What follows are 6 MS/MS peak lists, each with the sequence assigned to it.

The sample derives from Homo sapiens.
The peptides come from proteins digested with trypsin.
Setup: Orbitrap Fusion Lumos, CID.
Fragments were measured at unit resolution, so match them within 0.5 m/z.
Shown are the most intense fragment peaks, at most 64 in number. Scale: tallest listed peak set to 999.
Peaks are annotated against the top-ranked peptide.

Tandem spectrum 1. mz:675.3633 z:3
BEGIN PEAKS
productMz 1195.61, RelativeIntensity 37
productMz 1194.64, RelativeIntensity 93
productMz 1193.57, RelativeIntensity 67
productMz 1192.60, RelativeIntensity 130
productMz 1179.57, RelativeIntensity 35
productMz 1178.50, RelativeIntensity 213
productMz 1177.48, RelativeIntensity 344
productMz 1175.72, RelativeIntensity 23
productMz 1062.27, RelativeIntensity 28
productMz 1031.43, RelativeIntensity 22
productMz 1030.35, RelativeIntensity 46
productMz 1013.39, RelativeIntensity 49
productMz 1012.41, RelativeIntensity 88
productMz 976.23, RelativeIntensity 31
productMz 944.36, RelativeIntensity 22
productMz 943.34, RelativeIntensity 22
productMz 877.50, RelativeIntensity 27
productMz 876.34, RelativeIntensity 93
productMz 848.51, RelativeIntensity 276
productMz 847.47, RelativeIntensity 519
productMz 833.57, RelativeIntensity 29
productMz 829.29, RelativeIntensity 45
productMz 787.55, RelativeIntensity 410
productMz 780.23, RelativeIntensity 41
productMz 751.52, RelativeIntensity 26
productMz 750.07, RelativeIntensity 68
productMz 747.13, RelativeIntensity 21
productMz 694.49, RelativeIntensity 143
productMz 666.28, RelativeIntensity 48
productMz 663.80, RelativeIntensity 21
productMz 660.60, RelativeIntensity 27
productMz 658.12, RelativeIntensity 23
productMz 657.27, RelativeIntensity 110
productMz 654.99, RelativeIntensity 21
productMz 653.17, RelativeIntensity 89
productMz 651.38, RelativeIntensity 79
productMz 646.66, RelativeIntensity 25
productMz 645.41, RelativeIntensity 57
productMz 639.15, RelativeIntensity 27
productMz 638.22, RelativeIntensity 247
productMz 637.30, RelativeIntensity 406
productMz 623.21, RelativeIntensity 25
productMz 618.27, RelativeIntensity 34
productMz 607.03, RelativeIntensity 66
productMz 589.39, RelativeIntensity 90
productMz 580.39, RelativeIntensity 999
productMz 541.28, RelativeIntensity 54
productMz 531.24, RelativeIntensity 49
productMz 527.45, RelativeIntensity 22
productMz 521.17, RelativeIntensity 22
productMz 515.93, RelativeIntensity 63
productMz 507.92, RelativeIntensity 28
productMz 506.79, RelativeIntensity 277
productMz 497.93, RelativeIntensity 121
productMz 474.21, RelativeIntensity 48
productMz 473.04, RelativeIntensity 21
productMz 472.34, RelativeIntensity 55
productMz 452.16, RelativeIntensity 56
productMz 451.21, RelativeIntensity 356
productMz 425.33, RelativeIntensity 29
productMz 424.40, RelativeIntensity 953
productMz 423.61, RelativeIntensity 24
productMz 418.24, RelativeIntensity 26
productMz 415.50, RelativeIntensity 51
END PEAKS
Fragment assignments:
mz,ion
424.40,y4^2
451.21,y1
452.16,y1+i
497.93,y5^2
506.79,b7-H2O^2
541.28,y6^2
580.39,b3 or b8-H2O^2
589.39,b8^2
637.30,y2
651.38,b4
694.49,b10^2
780.23,b5
787.55,b11^2
847.47,y4
848.51,y4+i
943.34,b6
1012.41,b7-H2O
1013.39,b7-H2O+i
1030.35,b7
1031.43,b7+i
1177.48,b8
1178.50,b8+i
Proposed sequence: [+304.2071]-GMSAEYSFPIWK[+304.2071]
Match probability: 0.99
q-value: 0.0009

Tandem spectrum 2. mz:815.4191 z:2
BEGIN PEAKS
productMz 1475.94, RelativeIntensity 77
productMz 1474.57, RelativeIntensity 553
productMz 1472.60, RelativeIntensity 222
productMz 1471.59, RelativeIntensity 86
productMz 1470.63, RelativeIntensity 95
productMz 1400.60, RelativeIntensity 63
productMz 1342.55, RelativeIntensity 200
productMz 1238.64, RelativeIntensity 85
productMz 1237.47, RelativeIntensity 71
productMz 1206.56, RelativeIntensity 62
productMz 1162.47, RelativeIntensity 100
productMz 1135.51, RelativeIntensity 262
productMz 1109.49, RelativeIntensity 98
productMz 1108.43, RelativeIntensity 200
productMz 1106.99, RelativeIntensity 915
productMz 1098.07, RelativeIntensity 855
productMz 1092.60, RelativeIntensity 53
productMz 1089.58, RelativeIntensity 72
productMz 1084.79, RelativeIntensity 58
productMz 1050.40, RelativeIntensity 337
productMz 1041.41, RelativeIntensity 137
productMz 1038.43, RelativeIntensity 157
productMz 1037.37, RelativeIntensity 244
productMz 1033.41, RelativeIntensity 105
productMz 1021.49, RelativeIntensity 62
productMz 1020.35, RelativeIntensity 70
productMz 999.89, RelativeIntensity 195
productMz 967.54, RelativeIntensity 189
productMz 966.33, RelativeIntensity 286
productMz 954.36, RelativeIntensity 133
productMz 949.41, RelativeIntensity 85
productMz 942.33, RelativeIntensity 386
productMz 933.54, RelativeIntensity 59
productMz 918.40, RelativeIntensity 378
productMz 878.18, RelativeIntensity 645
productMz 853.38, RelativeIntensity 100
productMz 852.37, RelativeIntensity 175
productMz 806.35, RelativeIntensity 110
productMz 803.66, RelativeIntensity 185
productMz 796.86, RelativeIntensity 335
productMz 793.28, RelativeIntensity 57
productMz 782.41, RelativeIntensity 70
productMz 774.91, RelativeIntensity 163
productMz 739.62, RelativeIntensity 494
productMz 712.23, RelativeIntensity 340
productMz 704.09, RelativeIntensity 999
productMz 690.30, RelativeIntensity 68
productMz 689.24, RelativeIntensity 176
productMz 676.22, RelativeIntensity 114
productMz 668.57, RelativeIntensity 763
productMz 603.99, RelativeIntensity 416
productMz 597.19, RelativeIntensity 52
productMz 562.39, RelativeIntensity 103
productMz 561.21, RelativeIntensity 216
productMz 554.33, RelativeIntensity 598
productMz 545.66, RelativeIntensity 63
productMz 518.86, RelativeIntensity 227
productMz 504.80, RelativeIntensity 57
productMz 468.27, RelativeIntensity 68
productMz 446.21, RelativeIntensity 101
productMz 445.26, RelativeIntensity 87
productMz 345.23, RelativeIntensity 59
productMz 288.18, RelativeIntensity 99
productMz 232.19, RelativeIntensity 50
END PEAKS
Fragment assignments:
mz,ion
288.18,y2
468.27,b1
597.19,b2
676.22,y6
712.23,b3
806.35,prec-H2O^2
918.40,y8
954.36,b5
1033.41,y9
1037.37,b6-H2O
1038.43,b6-H2O+i
1162.47,y10
1342.55,b9
Proposed sequence: [+304.2071]-YEDLETSAELR
Match probability: 0.90
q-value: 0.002

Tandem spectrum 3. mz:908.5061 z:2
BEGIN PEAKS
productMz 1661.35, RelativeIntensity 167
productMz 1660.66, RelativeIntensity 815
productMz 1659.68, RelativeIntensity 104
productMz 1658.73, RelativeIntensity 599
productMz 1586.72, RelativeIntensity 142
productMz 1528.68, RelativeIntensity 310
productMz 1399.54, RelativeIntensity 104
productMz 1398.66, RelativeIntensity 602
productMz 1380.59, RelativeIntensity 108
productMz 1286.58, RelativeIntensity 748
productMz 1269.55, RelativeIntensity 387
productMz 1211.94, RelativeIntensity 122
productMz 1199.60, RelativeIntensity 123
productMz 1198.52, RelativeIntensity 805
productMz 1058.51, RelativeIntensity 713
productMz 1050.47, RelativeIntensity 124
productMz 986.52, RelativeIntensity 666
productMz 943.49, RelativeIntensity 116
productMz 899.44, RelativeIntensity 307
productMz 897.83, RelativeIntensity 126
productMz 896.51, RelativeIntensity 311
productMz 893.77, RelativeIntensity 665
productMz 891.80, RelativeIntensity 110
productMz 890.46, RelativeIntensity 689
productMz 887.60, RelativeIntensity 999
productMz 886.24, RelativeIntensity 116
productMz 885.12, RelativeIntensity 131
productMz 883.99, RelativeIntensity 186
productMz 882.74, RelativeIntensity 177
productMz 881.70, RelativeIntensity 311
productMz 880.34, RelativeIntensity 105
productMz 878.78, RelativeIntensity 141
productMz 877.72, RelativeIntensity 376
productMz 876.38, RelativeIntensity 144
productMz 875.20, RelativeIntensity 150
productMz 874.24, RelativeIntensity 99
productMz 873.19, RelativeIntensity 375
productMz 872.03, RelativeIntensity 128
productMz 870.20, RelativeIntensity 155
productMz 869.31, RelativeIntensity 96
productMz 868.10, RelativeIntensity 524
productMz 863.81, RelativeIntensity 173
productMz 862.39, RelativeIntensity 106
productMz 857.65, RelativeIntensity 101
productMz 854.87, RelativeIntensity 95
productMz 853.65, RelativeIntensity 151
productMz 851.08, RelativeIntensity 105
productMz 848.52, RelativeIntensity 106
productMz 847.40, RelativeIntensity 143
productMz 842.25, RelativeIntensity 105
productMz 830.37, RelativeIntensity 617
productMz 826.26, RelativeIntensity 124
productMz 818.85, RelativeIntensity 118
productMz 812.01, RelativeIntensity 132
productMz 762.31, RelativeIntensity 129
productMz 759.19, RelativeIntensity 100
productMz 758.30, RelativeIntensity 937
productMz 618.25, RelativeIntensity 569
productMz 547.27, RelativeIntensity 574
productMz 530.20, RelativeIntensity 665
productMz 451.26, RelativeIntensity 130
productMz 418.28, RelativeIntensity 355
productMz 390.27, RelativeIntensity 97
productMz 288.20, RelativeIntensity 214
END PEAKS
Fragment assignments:
mz,ion
288.20,y2
390.27,a1
418.28,b1
530.20,y4
547.27,b2
618.25,b3
758.30,y6
759.19,y6+i
830.37,b5
873.19,y7
874.24,y7+i
899.44,prec-H2O^2
943.49,b6
986.52,y8
1058.51,b7
1198.52,y10
1199.60,y10+i
1269.55,y11
1286.58,b9
1380.59,y12-H2O
1398.66,y12
1399.54,y12+i
1528.68,b11
Proposed sequence: [+304.2071]-LEAPDIDLDLELR
Match probability: 0.99
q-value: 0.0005

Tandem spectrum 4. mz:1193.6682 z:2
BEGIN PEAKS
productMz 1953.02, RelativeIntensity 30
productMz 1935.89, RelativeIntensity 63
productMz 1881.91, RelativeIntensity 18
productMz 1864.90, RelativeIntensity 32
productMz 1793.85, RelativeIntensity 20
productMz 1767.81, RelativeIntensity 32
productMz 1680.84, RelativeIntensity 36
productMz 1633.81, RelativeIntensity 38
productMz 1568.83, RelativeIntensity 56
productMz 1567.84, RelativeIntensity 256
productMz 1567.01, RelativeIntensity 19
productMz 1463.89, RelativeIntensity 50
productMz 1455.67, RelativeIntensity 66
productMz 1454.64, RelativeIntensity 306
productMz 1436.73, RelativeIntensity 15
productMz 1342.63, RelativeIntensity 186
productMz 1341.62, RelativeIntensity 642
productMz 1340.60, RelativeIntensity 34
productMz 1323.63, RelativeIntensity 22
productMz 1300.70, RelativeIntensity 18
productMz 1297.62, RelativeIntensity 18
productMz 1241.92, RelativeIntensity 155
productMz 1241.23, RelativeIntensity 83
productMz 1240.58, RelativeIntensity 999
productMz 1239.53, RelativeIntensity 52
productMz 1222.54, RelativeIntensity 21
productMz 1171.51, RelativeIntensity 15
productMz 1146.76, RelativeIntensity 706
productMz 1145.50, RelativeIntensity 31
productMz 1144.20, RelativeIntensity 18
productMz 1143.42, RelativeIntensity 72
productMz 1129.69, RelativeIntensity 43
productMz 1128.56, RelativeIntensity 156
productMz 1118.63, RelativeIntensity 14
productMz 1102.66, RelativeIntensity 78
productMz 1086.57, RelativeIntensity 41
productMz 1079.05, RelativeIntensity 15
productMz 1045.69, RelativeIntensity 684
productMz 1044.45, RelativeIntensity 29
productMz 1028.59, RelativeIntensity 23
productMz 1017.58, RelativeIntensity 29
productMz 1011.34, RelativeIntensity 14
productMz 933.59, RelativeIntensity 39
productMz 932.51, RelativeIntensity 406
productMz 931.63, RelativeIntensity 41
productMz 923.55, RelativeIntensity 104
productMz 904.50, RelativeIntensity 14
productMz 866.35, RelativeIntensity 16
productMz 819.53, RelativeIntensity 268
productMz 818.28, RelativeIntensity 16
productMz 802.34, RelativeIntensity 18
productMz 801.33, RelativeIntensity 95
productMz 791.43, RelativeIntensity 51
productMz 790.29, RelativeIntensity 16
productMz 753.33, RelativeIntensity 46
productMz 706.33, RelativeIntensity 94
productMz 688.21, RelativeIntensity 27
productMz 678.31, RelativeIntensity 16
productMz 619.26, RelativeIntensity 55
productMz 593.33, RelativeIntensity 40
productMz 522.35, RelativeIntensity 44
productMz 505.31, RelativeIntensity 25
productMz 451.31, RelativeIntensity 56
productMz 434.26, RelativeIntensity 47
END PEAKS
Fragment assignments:
mz,ion
451.31,y1
522.35,y2
593.33,y3
619.26,b3
688.21,b4-H2O
706.33,b4
753.33,y4
791.43,a5
801.33,b5-H2O
819.53,b5
923.55,y6
932.51,b6
933.59,b6+i
1017.58,a7
1028.59,b7-NH3
1045.69,b7
1086.57,y7
1128.56,b8-H2O
1143.42,y8
1146.76,b8
1222.54,y9-H2O
1240.58,y9
1300.70,b10
1323.63,y10-H2O
1341.62,y10
1342.63,y10+i
1436.73,y11-H2O
1454.64,y11
1455.67,y11+i
1463.89,b11
1567.84,y12
1568.83,y12+i
1633.81,b13
1680.84,y13
1767.81,y14
1793.85,b14
1935.89,b16
1953.02,y16
Proposed sequence: [+304.2071]-EANSIIITPGYGLC[+57.0215]AAK[+304.2071]
Match probability: 0.99
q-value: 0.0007

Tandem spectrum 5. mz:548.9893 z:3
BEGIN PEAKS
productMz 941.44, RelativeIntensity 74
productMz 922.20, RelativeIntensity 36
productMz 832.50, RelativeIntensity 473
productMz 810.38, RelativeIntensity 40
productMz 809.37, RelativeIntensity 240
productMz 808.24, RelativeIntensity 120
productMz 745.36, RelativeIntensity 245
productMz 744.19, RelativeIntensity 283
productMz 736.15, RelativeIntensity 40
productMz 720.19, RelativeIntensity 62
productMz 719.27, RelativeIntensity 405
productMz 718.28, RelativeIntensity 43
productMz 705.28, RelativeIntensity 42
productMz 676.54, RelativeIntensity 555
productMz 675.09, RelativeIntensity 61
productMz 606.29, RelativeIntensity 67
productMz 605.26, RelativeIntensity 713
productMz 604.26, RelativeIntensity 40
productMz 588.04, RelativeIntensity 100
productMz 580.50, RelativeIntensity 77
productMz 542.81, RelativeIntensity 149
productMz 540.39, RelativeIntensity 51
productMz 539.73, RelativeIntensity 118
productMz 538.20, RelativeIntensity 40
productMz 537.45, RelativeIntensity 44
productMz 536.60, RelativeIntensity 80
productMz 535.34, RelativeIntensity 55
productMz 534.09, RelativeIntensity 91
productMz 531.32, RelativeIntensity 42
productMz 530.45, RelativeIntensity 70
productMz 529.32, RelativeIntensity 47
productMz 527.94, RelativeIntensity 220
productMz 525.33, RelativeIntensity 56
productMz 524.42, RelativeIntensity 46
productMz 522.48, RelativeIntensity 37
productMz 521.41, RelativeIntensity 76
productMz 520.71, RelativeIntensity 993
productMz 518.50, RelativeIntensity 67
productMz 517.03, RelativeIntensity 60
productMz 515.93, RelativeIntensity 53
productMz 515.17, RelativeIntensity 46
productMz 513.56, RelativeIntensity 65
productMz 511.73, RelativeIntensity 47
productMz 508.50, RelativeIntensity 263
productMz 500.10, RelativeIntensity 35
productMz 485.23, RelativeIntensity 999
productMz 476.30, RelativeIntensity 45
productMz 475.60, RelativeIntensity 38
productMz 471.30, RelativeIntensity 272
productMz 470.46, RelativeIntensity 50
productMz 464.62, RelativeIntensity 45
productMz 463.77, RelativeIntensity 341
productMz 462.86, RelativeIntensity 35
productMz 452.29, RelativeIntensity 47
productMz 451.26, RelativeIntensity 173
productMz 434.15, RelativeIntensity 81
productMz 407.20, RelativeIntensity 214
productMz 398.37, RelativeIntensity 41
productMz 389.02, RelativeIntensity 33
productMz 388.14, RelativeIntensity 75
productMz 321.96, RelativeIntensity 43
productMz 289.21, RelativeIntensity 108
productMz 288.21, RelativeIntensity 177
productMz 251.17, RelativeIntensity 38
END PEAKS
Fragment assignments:
mz,ion
407.20,y5^2
434.15,b1
451.26,y1
452.29,y1+i
463.77,y6^2
485.23,b6^2
520.71,b7^2
605.26,y3
676.54,y4
719.27,b4
720.19,b4+i
832.50,b5
Proposed sequence: [+304.2071]-EGVELHAGPK[+304.2071]
Match probability: 0.99
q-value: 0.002

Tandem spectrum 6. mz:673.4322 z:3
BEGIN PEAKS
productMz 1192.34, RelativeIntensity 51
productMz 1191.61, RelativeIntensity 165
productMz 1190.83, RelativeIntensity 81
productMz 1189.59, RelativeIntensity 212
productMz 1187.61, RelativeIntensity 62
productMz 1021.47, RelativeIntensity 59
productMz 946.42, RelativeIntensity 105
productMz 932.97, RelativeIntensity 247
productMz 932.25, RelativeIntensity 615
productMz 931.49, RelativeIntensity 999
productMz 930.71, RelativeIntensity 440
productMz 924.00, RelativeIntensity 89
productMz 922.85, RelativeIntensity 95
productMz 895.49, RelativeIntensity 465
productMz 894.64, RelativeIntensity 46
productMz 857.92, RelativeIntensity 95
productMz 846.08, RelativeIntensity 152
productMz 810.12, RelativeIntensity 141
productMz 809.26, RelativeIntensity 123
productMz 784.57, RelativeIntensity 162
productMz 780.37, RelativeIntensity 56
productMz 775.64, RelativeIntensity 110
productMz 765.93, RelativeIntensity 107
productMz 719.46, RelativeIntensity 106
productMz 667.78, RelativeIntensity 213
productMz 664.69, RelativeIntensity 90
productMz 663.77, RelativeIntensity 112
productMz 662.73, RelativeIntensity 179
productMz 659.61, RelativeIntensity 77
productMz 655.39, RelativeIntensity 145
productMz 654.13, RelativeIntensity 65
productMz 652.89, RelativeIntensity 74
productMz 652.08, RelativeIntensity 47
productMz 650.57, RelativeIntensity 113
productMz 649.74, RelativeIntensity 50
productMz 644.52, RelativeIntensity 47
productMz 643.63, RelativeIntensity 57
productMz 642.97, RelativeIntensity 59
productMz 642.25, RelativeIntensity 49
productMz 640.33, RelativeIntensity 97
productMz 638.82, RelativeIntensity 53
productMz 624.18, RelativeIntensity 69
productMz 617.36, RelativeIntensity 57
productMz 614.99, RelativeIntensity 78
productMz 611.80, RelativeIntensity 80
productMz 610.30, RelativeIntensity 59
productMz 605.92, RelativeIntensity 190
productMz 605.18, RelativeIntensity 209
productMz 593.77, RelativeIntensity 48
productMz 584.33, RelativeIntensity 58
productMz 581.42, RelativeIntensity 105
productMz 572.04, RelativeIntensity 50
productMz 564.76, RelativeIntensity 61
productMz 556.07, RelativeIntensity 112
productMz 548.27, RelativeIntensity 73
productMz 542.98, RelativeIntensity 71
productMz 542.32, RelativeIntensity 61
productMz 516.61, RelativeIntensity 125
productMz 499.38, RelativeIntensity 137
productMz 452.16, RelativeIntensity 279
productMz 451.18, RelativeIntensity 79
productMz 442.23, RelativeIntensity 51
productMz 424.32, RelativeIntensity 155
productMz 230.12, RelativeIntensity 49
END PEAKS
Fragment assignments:
mz,ion
451.18,y1
499.38,y3^2
556.07,y4^2
581.42,b2
662.73,y6^2
667.78,prec-H2O^3
719.46,y7^2
775.64,b8-H2O^2
784.57,b8^2
1021.47,b6
Proposed sequence: [+304.2071]-YLLDVLNK[+304.2071]K[+304.2071]
Match probability: 0.99
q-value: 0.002